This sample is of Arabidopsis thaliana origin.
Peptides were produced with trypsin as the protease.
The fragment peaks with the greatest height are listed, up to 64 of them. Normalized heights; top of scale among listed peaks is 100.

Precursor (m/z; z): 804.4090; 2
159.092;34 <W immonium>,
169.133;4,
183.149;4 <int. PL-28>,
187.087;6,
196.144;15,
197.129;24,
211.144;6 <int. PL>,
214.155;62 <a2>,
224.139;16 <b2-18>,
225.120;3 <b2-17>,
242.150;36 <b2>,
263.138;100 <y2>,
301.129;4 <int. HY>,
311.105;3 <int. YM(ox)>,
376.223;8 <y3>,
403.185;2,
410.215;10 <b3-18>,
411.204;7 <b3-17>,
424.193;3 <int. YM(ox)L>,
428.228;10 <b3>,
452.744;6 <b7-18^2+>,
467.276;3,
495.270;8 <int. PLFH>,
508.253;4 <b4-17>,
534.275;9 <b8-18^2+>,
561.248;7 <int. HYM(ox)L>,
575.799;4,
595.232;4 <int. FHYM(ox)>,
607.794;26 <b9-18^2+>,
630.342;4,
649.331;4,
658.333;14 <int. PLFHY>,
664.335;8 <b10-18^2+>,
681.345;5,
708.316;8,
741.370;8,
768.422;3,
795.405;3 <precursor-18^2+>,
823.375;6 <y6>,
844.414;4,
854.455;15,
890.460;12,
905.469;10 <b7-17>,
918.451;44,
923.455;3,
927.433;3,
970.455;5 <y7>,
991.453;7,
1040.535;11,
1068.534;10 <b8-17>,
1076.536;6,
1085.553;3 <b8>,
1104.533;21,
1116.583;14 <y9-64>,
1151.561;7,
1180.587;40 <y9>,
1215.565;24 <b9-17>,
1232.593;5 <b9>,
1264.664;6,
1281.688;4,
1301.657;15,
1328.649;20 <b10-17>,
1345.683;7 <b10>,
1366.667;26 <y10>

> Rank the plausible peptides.
QIWPLFHYM(ox)LPF (almost certain, 99%)

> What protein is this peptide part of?
Probable alpha,alpha-trehalose-phosphate synthase [UDP-forming] 7 (TPS7, Q9LMI0), residues 151 to 162.

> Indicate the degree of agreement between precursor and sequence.
m/z (calc) = 804.4076; error = +1.7 ppm.

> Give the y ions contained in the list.
y2, y3, y6, y7, y9 and y10.